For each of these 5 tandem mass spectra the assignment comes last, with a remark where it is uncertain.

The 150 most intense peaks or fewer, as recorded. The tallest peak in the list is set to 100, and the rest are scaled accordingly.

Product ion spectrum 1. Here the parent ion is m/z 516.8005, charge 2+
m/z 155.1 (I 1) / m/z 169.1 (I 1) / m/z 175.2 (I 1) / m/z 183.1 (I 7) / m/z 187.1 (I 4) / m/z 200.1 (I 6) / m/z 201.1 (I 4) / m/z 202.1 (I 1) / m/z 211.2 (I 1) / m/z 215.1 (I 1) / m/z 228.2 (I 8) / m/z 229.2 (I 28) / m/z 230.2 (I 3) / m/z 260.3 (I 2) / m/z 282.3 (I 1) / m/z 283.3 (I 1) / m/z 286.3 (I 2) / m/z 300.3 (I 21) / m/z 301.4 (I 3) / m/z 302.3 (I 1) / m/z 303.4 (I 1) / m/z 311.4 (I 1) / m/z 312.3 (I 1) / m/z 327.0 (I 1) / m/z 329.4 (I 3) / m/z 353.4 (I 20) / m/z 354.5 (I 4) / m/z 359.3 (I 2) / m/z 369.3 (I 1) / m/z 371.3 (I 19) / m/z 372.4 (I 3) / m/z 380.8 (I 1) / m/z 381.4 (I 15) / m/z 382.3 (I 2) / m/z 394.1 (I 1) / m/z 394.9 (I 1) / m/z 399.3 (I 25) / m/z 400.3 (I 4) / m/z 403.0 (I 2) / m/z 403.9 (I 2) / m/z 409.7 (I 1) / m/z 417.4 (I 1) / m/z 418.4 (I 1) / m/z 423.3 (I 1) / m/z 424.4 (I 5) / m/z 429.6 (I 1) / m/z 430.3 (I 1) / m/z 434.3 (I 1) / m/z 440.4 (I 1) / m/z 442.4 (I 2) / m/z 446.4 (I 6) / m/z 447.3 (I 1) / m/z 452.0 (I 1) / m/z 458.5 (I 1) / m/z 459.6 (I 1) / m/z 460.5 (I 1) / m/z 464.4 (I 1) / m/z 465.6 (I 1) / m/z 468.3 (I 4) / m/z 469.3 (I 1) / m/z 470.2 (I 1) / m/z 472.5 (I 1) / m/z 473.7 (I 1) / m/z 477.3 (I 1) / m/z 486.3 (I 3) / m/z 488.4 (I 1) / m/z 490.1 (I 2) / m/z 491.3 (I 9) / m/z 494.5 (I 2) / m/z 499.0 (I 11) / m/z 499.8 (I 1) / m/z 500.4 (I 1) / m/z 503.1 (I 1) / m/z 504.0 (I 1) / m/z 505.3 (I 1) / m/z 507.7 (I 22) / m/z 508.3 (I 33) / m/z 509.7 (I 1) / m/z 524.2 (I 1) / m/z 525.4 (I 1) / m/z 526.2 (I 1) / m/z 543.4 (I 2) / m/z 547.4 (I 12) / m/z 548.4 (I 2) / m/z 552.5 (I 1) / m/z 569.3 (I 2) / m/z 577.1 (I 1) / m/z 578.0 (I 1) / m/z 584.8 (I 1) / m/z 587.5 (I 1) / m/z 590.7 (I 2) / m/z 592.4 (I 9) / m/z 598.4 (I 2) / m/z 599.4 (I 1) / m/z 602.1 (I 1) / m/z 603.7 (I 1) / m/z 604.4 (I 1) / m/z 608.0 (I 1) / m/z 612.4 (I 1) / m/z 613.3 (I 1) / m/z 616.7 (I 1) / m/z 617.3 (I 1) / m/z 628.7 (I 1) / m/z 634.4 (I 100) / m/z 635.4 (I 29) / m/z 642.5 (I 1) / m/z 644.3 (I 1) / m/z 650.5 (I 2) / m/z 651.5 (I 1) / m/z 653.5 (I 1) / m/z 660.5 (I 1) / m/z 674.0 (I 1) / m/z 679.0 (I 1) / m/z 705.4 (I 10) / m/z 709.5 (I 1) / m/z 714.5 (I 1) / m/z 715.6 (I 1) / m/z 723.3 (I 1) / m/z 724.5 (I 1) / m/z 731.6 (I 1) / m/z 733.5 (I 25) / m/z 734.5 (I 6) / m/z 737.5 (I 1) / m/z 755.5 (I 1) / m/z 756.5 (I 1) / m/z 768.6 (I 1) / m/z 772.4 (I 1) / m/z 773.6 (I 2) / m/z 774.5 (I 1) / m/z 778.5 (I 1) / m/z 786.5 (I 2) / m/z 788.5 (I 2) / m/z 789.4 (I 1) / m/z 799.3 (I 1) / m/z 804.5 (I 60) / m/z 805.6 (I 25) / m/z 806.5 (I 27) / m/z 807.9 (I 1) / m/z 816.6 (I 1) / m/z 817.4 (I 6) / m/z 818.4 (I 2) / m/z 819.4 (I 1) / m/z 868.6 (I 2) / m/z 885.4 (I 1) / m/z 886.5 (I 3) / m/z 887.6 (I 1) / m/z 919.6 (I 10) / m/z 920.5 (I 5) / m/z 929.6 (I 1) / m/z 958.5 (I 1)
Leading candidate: unassigned

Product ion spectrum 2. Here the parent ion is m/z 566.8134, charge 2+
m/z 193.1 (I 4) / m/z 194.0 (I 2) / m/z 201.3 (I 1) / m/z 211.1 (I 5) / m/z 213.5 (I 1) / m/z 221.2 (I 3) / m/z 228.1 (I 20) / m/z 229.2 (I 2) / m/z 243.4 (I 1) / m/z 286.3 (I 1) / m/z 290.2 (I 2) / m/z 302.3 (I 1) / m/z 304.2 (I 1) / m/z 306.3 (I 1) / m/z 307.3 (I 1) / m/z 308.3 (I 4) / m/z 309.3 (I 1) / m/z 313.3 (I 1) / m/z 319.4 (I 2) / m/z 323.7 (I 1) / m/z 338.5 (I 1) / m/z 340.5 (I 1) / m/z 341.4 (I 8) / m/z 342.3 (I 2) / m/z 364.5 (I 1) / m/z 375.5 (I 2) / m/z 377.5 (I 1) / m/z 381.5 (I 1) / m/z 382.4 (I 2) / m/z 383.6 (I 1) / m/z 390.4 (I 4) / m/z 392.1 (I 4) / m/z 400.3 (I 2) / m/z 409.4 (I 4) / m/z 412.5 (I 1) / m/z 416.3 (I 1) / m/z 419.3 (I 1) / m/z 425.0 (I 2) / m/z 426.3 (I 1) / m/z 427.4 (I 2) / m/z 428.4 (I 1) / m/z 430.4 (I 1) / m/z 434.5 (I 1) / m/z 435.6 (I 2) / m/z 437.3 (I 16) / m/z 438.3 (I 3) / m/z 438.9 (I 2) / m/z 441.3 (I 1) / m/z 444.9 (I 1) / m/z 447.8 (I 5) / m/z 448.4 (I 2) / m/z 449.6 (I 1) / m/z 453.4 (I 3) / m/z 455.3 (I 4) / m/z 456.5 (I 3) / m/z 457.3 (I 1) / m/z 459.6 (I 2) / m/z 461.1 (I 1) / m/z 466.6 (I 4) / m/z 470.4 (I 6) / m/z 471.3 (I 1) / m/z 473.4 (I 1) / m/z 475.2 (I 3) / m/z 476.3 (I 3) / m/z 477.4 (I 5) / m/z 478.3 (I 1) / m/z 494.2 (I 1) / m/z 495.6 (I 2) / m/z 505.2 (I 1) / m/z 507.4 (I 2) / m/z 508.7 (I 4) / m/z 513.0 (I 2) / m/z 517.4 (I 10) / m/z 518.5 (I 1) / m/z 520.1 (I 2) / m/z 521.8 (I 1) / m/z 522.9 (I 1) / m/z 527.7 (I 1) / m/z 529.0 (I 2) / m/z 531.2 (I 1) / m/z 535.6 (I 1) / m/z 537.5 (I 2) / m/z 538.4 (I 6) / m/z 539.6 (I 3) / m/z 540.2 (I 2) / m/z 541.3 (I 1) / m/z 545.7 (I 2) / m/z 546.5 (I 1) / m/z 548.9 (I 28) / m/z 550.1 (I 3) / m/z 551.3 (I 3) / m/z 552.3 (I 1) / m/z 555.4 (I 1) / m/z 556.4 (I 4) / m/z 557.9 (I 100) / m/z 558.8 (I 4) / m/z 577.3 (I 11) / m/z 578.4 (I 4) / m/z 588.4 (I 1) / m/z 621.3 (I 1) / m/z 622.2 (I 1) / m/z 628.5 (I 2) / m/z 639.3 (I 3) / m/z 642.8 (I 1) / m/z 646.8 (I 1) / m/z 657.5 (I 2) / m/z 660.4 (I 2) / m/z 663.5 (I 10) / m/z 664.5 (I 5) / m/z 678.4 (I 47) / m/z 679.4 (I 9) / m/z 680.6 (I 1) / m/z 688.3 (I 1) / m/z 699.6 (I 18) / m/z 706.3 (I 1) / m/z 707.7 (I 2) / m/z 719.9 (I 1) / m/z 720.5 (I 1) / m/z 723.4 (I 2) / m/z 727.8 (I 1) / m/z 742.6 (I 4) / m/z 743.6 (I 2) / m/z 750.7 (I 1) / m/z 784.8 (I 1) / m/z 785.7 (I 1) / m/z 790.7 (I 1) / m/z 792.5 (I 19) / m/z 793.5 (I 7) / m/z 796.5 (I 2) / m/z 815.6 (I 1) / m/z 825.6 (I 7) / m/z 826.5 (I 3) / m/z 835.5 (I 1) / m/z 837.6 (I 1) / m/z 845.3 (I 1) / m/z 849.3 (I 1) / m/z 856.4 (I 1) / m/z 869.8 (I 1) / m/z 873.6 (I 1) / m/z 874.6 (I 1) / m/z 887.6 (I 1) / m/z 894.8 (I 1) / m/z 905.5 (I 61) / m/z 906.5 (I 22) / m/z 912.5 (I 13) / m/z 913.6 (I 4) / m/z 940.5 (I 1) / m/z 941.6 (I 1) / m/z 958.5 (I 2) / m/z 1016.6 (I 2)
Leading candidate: VQLEVSSATAK (confidence 85%)
Peak annotations:
mz,ion
390.4,y4
477.4,y5
663.5,y7
792.5,y8
905.5,y9
517.4,y10++
228.1,b2
341.4,b3
470.4,b4
211.1,b2-NH3
639.3,b6-NH3
557.9,prec-H2O++
471.3,b4 isotope
478.3,y5 isotope
664.5,y7 isotope
793.5,y8 isotope
906.5,y9 isotope

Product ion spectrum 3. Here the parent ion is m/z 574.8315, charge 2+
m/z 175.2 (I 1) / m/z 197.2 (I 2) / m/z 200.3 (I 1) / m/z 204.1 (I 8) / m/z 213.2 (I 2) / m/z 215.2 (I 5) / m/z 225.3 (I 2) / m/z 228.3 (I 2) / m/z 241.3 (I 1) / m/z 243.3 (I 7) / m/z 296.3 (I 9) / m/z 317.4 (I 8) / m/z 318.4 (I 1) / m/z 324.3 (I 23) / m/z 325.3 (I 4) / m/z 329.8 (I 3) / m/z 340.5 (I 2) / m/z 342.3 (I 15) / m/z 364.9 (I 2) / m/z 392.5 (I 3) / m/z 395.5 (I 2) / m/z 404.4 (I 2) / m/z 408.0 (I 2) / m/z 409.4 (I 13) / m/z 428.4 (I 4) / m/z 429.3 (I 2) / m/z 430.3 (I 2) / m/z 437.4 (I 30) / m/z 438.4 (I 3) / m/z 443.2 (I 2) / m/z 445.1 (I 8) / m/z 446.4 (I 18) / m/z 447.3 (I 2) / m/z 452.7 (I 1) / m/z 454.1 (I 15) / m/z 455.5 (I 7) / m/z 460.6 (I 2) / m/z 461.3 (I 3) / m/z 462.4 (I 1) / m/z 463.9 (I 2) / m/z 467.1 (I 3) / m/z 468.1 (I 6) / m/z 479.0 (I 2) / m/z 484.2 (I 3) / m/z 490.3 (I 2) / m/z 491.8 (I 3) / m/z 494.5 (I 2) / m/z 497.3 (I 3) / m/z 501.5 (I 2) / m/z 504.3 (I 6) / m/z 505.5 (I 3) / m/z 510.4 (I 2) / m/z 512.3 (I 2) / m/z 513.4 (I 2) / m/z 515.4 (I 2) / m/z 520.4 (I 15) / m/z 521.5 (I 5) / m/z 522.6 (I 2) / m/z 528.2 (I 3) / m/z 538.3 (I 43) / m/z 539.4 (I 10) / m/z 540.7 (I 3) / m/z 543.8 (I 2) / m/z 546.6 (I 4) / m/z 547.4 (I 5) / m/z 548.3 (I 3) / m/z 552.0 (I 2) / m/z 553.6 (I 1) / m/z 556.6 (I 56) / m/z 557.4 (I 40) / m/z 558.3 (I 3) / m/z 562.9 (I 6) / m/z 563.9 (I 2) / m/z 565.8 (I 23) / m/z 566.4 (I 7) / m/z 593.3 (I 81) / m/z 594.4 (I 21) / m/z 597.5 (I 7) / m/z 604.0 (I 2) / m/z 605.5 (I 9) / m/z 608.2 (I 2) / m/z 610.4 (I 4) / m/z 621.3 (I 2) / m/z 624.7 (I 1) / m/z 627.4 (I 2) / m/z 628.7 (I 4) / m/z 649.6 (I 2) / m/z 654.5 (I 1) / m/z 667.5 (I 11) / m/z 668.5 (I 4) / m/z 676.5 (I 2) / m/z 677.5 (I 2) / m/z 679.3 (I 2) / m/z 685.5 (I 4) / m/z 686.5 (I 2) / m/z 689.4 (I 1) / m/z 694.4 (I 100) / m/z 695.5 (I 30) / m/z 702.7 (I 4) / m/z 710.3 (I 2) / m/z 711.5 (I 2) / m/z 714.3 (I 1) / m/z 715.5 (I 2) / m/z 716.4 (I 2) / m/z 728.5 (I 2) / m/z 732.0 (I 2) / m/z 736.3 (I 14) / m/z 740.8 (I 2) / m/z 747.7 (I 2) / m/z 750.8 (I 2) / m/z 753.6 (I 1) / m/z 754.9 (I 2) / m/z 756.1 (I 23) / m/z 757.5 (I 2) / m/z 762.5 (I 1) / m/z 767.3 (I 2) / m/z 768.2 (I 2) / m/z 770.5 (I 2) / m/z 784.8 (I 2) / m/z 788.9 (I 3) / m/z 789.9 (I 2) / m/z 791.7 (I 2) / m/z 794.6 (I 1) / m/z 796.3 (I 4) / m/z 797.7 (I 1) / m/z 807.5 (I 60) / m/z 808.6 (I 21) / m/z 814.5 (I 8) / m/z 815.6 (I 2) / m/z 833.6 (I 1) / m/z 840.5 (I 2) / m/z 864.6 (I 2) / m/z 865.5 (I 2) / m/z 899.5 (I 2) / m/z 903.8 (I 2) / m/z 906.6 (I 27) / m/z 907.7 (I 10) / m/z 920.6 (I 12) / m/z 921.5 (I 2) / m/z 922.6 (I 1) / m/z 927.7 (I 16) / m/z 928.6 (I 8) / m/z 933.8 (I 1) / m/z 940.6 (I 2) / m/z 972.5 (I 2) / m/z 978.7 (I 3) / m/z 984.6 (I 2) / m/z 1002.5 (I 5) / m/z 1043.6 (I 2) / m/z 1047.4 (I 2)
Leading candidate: unidentified

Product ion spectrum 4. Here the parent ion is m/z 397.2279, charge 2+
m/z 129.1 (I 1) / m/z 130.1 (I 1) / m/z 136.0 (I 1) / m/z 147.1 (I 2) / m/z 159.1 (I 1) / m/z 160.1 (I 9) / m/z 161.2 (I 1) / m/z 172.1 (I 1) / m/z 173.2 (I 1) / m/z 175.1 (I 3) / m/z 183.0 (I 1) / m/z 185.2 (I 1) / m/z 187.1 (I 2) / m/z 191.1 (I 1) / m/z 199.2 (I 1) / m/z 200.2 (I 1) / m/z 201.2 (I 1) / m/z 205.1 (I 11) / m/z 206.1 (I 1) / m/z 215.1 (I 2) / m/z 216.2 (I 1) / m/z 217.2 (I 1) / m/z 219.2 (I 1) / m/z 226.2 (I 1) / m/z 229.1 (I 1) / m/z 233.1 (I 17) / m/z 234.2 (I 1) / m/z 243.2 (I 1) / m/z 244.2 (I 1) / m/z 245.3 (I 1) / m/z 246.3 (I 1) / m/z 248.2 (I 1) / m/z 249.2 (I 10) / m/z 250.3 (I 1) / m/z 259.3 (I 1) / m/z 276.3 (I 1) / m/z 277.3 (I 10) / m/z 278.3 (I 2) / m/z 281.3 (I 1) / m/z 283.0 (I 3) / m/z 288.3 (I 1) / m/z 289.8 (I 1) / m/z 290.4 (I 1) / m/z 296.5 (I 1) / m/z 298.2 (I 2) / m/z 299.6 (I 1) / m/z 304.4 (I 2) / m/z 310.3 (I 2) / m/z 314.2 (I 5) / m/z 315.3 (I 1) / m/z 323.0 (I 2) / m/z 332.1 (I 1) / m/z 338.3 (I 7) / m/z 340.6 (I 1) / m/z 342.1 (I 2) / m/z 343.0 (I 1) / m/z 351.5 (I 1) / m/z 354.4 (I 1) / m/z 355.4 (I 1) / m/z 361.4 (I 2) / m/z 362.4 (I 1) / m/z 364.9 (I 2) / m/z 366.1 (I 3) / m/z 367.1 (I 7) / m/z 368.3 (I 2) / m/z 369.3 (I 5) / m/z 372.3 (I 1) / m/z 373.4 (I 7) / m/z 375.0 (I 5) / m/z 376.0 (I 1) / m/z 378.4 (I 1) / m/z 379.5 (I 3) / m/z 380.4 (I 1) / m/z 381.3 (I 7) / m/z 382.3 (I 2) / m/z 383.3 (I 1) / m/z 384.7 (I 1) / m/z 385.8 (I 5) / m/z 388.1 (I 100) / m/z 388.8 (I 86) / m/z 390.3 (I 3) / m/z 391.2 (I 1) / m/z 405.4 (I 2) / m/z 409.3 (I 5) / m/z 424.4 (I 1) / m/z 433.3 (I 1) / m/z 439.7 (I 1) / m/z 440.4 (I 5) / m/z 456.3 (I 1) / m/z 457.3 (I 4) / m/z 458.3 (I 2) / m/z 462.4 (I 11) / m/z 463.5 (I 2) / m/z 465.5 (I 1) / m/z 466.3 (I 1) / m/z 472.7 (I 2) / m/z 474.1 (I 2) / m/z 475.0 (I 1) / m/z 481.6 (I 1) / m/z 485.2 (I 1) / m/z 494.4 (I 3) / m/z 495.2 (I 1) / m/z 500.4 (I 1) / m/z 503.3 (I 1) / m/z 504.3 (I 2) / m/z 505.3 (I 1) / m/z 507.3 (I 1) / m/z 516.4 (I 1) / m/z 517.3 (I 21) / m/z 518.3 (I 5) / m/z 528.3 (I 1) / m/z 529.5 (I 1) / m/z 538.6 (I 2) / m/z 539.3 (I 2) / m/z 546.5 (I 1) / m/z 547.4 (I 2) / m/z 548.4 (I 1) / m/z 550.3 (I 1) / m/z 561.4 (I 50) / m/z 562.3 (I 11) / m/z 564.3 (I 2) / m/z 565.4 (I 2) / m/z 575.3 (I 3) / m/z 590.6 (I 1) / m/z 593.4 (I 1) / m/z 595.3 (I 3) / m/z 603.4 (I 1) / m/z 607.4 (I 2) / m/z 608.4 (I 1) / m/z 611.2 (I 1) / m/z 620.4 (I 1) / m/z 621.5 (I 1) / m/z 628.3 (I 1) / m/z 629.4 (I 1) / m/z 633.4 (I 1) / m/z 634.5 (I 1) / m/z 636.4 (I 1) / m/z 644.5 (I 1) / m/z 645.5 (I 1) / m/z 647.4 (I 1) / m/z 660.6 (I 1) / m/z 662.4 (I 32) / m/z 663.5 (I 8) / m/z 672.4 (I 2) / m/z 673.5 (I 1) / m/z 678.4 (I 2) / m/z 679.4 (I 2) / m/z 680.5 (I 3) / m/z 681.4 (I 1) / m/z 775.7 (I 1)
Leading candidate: not identified

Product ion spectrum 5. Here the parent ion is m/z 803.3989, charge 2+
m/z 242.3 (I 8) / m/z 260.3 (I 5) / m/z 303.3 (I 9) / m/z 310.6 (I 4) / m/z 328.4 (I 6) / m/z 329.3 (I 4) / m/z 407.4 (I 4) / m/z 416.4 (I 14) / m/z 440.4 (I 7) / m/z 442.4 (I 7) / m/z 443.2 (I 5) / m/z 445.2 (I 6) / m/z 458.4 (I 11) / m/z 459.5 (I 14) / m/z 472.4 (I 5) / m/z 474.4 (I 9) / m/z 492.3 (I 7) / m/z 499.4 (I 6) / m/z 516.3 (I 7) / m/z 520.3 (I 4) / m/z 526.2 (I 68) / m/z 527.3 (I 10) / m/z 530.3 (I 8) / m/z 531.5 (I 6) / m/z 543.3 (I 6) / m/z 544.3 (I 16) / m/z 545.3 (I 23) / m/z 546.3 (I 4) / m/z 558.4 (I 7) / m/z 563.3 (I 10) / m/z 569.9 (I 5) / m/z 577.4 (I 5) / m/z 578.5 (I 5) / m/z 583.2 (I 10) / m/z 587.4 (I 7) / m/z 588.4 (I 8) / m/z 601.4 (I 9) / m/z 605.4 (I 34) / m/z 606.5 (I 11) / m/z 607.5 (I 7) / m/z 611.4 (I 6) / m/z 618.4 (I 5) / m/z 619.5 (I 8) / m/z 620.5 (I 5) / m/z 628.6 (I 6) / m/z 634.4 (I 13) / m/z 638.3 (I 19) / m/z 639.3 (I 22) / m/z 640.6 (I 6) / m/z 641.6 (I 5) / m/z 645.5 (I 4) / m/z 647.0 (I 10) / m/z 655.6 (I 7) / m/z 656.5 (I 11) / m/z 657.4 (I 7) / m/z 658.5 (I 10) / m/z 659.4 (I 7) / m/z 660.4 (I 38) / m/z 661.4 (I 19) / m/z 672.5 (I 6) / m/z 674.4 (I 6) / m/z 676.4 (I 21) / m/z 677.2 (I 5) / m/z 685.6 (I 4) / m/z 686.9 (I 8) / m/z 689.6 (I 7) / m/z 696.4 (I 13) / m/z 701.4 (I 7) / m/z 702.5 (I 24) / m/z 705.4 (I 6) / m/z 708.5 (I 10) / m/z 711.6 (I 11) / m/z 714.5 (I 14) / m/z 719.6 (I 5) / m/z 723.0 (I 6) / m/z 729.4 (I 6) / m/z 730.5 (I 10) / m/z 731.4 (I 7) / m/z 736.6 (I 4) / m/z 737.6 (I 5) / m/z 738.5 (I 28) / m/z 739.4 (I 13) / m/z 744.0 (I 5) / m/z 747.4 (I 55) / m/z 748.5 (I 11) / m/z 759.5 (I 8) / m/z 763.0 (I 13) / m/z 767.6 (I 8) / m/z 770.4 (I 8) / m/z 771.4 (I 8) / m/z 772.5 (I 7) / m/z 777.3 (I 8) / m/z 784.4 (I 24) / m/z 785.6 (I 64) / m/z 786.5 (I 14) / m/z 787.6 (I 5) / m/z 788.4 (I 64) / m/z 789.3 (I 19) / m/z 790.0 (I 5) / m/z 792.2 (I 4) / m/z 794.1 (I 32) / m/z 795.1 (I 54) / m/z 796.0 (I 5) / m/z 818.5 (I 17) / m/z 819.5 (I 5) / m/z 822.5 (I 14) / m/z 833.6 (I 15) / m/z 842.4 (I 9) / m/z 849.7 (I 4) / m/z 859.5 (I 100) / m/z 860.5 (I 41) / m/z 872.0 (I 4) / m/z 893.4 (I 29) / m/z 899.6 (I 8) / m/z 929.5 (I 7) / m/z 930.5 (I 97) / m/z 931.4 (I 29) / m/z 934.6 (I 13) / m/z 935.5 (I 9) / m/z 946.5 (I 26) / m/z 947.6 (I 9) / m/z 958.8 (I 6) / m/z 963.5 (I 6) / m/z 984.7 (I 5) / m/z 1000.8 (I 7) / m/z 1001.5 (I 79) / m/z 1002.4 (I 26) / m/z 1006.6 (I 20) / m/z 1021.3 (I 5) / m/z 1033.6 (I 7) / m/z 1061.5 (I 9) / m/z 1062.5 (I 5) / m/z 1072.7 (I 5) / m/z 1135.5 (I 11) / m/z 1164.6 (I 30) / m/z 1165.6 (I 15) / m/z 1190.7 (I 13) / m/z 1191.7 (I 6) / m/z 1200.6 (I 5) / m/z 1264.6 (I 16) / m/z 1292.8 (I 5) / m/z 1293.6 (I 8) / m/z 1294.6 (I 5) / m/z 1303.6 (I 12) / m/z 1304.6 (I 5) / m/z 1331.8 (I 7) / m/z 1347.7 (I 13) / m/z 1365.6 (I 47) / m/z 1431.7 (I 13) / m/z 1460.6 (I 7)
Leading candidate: no reliable match

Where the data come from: The study's record names Bathymodiolus thermophilus and Bathymodiolus azoricus. The sample: material: gill tissue. The sample was digested using trypsin. Fragments were measured at unit resolution, so match them within 0.5 m/z.